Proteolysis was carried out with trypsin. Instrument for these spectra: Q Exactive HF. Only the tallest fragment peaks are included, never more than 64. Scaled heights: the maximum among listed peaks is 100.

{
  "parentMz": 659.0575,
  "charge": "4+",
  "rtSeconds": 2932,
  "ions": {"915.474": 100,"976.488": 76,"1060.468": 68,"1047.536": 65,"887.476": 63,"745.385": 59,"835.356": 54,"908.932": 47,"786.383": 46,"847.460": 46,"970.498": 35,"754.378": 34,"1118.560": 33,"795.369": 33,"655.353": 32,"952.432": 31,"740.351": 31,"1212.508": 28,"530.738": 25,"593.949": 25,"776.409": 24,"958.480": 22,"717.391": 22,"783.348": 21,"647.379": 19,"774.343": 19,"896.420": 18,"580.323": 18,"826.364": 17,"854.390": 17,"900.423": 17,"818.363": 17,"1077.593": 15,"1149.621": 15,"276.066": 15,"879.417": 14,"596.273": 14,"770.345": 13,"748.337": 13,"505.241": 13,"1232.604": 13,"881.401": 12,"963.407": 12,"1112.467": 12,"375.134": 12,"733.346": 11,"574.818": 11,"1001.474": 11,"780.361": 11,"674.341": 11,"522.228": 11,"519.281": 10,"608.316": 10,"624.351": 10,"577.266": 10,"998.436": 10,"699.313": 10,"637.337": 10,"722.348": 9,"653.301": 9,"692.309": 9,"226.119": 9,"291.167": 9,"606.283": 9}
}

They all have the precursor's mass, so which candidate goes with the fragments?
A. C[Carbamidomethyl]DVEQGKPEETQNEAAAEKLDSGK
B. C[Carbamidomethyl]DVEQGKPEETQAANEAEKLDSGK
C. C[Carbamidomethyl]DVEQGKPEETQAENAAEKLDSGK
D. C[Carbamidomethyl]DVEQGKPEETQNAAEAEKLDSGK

D: C[Carbamidomethyl]DVEQGKPEETQNAAEAEKLDSGK. How many b and y ions does each candidate match? 13 for A, 13 for B, 12 for C and 15 for D.

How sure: 99%
Fragment matches:
* 276.07 = b(2)
* 291.17 = y(3)
* 375.13 = b(3)
* 519.28 = y(5)
* 522.23 = b(9)^2+
* 606.28 = y(17)^3+
* 647.38 = y(6)
* 692.31 = b(12)-18^2+
* 722.35 = y(14)-18^2+
* 776.41 = y(7)
* 847.46 = y(8)
* 900.42 = y(17)-17^2+
* 908.93 = y(17)^2+
* 958.48 = y(9)-18
* 976.49 = y(9)
* 1001.47 = y(19)^2+
* 1047.54 = y(10)
* 1118.56 = y(11)
* 1232.60 = y(12)